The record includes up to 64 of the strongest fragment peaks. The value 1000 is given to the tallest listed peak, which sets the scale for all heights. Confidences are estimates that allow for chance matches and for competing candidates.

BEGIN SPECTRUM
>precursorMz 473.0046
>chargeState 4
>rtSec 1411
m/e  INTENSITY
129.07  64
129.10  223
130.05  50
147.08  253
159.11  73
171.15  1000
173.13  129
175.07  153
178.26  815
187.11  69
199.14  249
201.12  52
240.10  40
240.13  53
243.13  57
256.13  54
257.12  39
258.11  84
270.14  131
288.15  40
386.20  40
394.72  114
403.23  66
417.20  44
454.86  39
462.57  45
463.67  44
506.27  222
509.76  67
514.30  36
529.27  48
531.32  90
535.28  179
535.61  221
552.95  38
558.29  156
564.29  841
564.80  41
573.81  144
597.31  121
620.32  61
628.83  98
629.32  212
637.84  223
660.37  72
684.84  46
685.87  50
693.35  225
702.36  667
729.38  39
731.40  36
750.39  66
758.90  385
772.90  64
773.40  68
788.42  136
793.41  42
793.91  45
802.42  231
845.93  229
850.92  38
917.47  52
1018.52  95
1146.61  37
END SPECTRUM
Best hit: VVSSIEQKTEGAEKKQQ
Assignment confidence: high, 99%
Other contenders: none
PTMs: none | Molecular formula: C79H137N23O30 | Intensity explained: 80% | Backbone bonds with an ion: 15 of 16 | Protein: 14-3-3 protein zeta/delta (YWHAZ, P63104) | Location: 61-77 | Precursor neutral mass: 1887.989 Da | Order not fixed by the main ion series: K15-Q16
Peak identities: 129.07 y1-H2O | 130.05 y1-NH3 | 147.08 y1 | 159.11 internal VS-CO | 171.15 a2 | 173.13 internal SI-CO | 175.07 internal SS | 187.11 internal VS | 199.14 b2 | 201.12 internal SI | 243.13 internal IE | 257.12 y2-H2O | 258.11 y2-NH3 | 270.14 internal SSI-H2O | 288.15 internal SSI | 386.20 y3-NH3 | 394.72 y7++ | 403.23 y3 | 417.20 internal SSIE | 506.27 y13+++ | 509.76 y9++ | 514.30 y4-NH3 | 531.32 y4 | 535.28 y14+++ | 535.61 y14+++ 13C | 564.29 y15+++ | 564.80 y10-H2O++ | 573.81 y10++ | 597.31 y16+++ | 628.83 y11-H2O++ | 629.32 y11-NH3++ | 637.84 y11++ | 660.37 y5 | 693.35 y12-H2O++ | 702.36 y12++ | 731.40 y6 | 750.39 y13-NH3++ | 758.90 y13++ | 788.42 y7 | 793.41 y14-H2O++ | 793.91 y14-NH3++ | 802.42 y14++ | 845.93 y15++ | 917.47 y8 | 1018.52 y9 | 1146.61 y10

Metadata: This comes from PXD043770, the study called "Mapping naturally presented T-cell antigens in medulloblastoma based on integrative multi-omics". The sample derives from Homo sapiens. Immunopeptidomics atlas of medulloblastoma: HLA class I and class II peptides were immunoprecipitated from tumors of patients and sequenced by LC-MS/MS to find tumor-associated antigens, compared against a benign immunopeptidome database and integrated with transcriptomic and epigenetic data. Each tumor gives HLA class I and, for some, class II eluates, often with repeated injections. The sample: material: brain tumor tissue; clinical group: medulloblastoma; extract: HLA class II immunoprecipitation (Tü39 and L243). Peptides analyzed as is, no protease digest. Setup: Orbitrap Fusion Lumos, HCD.